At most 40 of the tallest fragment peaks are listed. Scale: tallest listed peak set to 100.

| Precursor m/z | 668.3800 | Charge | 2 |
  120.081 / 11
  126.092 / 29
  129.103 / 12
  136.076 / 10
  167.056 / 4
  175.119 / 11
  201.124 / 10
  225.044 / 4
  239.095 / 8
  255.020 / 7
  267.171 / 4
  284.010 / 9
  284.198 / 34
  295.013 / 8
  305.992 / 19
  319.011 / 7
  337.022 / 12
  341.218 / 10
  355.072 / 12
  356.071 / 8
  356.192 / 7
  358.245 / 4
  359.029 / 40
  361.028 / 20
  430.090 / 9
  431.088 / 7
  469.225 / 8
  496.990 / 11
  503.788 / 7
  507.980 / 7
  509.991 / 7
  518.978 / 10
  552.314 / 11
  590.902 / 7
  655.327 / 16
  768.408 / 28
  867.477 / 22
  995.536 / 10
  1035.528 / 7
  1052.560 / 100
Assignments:
- y1 +R, 175.119
- y3 +MY, 469.225
- y5 +SV, 655.327
- y6 +L, 768.408
- y7 +V, 867.477
- y8 +Q, 995.536
- y9 +G, 1052.560
- b2 +(+42.01)-LK, 284.198
- b3 +G, 341.218
- y9-NH3, 1035.528
- b2-NH3, 267.171
- internal LS, 201.124
- immonium Y, 136.076
Proposed peptide: (+42.01)-LKGQVLSVMYR, probability 0.99
Modifications: acetylation on the N-terminus | Formula: C60H102N16O16S | Share of listed intensity explained: 48% | Cleavages seen: 7 of 10 | Protein: Aryl hydrocarbon receptor nuclear translocator 2 (ARNT2, Q9HBZ2) | Position in protein: 392-402

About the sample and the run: Sample origin: Homo sapiens. Proteolysis: trypsin. Fragmentation = HCD.